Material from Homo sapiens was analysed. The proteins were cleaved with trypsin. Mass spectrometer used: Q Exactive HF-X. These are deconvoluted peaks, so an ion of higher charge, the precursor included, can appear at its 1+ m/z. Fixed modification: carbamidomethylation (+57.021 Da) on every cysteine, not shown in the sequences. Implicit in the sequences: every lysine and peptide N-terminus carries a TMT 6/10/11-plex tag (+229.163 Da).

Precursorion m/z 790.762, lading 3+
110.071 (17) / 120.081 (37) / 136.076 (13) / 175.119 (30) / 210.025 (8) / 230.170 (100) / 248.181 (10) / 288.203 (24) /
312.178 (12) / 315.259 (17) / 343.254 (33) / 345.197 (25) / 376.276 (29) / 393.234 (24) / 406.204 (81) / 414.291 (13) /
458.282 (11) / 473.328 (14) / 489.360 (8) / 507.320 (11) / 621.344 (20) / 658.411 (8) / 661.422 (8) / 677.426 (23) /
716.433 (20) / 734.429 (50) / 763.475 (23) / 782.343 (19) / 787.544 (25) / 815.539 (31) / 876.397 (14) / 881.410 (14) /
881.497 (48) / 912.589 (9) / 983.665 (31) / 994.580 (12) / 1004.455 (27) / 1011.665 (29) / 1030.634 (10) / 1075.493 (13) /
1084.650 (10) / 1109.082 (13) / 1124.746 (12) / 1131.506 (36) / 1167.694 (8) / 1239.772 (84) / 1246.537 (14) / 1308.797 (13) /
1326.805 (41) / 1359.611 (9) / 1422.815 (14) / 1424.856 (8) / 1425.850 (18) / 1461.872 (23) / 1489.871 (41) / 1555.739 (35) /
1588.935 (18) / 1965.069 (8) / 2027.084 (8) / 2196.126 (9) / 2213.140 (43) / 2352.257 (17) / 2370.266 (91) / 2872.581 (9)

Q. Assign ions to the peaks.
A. {"y1+": 175.119, "y4+": 406.204, "y7+": 782.343, "y8+": 881.410, "y10+": 1131.506, "y11+": 1246.537, "y12+": 1359.611, "y14+": 1555.739, "b1+": 345.197, "b2+": 458.282, "b3+": 815.539, "b4+": 912.589, "b5+": 1011.665, "b6+": 1124.746, "b7+": 1239.772, "b8+": 1326.805, "b9+": 1489.871, "b10+": 1588.935, "b13+": 1965.069, "b8-H2O+": 1308.797, "a3+": 787.544, "a5+": 983.665, "a9+": 1461.872, "prec+": 2370.266, "immonium F": 120.081, "immonium Y": 136.076, "tag ion": 230.170}

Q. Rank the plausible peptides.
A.
- DLKPVLDSYVFNDGSSR 99%

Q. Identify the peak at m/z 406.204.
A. Identity of m/z 406.204: y4+ - the last 4 residues (GSSR), charge 1+.